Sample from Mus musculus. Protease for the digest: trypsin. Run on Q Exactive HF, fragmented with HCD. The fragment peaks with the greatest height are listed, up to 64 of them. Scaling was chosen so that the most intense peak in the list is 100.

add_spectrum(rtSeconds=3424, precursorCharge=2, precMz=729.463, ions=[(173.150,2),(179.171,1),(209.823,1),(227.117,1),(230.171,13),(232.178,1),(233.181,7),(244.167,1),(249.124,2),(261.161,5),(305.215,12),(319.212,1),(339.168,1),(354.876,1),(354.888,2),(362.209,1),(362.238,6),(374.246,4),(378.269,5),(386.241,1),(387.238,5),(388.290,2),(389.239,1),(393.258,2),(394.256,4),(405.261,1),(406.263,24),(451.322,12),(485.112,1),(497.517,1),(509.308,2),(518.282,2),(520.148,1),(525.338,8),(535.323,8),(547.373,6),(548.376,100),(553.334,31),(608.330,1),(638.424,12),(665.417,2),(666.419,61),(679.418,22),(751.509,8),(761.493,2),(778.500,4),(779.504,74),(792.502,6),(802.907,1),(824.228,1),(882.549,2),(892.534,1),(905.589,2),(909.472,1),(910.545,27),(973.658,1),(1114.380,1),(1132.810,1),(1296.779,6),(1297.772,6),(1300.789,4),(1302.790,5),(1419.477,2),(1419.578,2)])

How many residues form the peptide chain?
It has 7 residues.

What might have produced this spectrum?
(tmtpro)-TFLLMPK(tmtpro), secure

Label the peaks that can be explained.
  548.38 y(2)
  779.50 b(4)
  666.42 b(3)
  553.33 b(2)
  910.55 b(5)
  406.26 b(1)
  679.42 y(3)
  638.42 a(3)
  451.32 y(1)
  305.22 whole tag
  525.34 a(2)
  535.32 b(2)-H2O
  751.51 a(4)
  792.50 y(4)
  378.27 a(1)
  261.16 internal FL
  374.25 internal FLL
  882.55 a(5)
  905.59 y(5)
  761.49 b(4)-H2O
  892.53 b(5)-H2O

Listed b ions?
b1, b2, b3, b4 and b5.

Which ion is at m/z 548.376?
m/z 548.376, ion y(2), the last 2 residues (PK), charge 1+.